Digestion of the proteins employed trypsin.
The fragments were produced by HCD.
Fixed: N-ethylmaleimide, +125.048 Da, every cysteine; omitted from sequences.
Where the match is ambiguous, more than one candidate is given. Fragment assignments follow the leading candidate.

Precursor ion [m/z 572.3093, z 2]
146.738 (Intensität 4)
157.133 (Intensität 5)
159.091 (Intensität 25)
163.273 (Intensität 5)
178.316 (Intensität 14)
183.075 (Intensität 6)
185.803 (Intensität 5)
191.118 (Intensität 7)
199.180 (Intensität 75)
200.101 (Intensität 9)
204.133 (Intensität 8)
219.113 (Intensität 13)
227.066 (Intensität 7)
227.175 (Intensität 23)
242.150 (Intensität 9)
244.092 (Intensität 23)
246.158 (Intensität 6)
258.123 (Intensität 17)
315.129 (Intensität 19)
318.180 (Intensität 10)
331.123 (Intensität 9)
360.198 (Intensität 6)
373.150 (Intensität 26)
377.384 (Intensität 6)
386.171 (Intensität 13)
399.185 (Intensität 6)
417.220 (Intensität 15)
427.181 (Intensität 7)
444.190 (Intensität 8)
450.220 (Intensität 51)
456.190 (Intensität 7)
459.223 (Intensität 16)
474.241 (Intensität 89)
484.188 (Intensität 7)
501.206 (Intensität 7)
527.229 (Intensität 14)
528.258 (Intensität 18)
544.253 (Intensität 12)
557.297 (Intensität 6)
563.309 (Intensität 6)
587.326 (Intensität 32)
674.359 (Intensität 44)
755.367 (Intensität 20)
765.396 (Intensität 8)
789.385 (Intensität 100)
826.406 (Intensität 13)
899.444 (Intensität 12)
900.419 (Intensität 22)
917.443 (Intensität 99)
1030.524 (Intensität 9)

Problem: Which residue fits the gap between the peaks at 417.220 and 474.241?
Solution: The step is 57.021; glycine (G) has residue mass 57.021 and matches it.

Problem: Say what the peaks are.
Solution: 246.158 y_2 +AR; 360.198 y_3 +N; 417.220 y_4 +G; 474.241 y_5 +G; 587.326 y_6 +L; 674.359 y_7 +S; 789.385 y_8 +D; 917.443 y_9 +Q; 459.223 y_9^2; 1030.524 y_10 +L; 227.175 b_2 +LL; 557.297 b_5 +QDS; 899.444 y_9-H2O; 900.419 y_9-NH3; 450.220 y_9-H2O^2; 199.180 a_2; 563.309 p-H2O^2; 242.150 int LQ; 244.092 int QD; 331.123 int QDS

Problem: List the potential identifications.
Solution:
- LLQDSLGGNAR	0.99

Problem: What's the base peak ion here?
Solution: The annotation at m/z 789.385 is y_8, which stands for the last 8 residues (DSLGGNAR), charge 1+.

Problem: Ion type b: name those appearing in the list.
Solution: b2 and b5.